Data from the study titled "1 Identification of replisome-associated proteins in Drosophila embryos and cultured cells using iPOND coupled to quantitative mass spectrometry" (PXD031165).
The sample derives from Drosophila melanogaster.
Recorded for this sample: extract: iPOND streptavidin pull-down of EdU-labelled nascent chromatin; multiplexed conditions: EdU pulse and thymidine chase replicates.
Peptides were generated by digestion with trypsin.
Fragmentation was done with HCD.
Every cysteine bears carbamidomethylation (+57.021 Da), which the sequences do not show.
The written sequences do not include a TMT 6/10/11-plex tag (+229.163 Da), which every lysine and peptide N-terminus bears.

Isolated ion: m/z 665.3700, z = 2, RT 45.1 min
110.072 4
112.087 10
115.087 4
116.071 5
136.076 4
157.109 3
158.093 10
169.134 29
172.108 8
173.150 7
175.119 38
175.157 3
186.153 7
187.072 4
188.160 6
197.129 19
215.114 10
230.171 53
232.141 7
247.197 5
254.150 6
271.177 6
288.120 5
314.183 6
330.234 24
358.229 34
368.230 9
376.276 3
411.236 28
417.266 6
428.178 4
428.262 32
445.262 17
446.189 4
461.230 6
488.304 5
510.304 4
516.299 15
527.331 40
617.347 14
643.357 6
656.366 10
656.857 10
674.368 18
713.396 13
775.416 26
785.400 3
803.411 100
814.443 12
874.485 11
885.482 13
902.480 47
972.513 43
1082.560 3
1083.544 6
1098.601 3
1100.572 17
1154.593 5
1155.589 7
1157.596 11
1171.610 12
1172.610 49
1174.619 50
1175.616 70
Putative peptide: QSATGEVPVGR (firm)
Chemical formula: C53[13C]4H97N16[15N]O19
Cleavages seen: 9 of 10
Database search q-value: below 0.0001
Protein match: LD34181p (SA1, Q9VM62)
Residues: 563-573
Fragment annotation:
112.087 → Imm-R-NH3
157.109 → y1-H2O
158.093 → y1-NH3
169.134 → int. VP-CO
175.119 → y1
187.072 → int. GE
197.129 → int. VP
215.114 → y2-NH3
230.171 → tag ion
232.141 → y2
254.150 → int. PVG
288.120 → int. TGE
314.183 → y3-NH3
330.234 → a1
358.229 → b1
411.236 → y4-NH3
417.266 → a2
428.262 → y4
445.262 → b2
488.304 → a3
510.304 → y5-NH3
516.299 → b3
527.331 → y5
617.347 → b4
656.857 → precursor-NH3++
674.368 → b5
713.396 → y7
775.416 → a6
785.400 → b6-H2O
803.411 → b6
814.443 → y8
874.485 → a7
885.482 → y9
902.480 → b7
972.513 → y10
1098.601 → b9